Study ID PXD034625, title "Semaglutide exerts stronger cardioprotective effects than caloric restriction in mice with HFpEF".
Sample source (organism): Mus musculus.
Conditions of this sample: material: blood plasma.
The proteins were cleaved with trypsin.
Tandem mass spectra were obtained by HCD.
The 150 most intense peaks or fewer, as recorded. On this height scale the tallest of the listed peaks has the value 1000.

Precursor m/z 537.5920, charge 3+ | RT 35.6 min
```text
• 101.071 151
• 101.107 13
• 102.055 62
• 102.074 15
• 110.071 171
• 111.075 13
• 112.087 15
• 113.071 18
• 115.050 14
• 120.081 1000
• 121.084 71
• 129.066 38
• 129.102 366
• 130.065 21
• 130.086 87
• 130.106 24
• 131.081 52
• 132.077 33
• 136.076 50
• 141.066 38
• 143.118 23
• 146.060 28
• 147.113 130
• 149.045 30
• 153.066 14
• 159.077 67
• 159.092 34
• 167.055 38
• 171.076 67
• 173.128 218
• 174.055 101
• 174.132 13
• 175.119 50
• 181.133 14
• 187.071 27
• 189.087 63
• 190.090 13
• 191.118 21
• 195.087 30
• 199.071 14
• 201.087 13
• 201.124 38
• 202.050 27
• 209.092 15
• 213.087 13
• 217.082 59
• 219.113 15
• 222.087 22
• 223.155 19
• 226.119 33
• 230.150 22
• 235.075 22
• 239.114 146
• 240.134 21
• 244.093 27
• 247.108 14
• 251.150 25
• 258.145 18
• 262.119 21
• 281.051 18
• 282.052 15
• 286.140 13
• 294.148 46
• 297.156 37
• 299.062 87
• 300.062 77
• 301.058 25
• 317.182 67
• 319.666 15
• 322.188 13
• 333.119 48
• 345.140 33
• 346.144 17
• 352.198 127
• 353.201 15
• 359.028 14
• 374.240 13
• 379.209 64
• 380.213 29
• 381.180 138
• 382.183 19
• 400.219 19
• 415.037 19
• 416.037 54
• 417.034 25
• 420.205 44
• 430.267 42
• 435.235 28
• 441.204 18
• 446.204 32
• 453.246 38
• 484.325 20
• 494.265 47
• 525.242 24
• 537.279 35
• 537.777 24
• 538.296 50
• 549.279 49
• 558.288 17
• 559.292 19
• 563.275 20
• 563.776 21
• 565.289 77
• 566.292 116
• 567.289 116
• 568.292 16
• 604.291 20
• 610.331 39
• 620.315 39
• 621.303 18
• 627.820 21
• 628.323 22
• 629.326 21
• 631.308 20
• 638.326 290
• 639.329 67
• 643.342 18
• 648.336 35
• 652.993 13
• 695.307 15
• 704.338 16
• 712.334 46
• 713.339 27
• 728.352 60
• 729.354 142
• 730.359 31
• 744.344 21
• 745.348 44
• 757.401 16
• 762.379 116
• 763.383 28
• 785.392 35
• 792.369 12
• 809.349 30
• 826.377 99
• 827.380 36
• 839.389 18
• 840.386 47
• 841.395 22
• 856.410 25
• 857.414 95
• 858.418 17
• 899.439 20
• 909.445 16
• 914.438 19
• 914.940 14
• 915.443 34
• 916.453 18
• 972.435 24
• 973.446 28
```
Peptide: THITNAFNW(+31.99)LSM(+15.99)K
Assignment confidence: 90%
Chemical formula: C71H107N19O22S
Calculated mass: 1609.7559 Da
Matched intensity: 56%
Source protein: Pregnancy zone protein (Pzp, Q61838)
Residues: 1074-1086
Neutral mass: 1609.754 Da
Annotation:
120.081 → imm F
129.102 → y(1)-H2O
638.326 → b(6)
173.128 → internal LS-CO
110.071 → imm H
239.114 → b(2)
381.180 → y(3)
147.113 → y(1)
352.198 → b(3)
762.379 → y(6)-CH4SO
826.377 → y(6)
130.086 → y(1)-NH3
121.084 → imm F+i
639.329 → b(6)+i
317.182 → y(3)-CH4SO
549.279 → b(5)-H2O
333.119 → internal NW(+31.99)
494.265 → y(4)
712.334 → y(5)
294.148 → y(2)
430.267 → y(4)-CH4SO
610.331 → a(6)
620.315 → b(6)-H2O
453.246 → b(4)
201.124 → internal LS
827.380 → y(6)+i
785.392 → b(7)
648.336 → y(5)-CH4SO
159.092 → imm W
446.204 → internal NW(+31.99)L
809.349 → y(6)-NH3
973.446 → y(7)
435.235 → b(4)-H2O
763.383 → y(6)-CH4SO+i
713.339 → y(5)+i
251.150 → internal HI
130.106 → y(1)-H2O+i
235.075 → internal SM(+15.99)
230.150 → y(2)-CH4SO
191.118 → internal AF-CO
262.119 → internal FN
899.439 → b(8)
223.155 → internal HI-CO
382.183 → y(3)+i
400.219 → internal ITNA
621.303 → b(6)-NH3
909.445 → y(7)-CH4SO
757.401 → a(7)
219.113 → internal AF
353.201 → b(3)+i
695.307 → y(5)-NH3
319.666 → b(6)^2
174.132 → internal LS-CO+i
101.107 → imm K
111.075 → imm H+i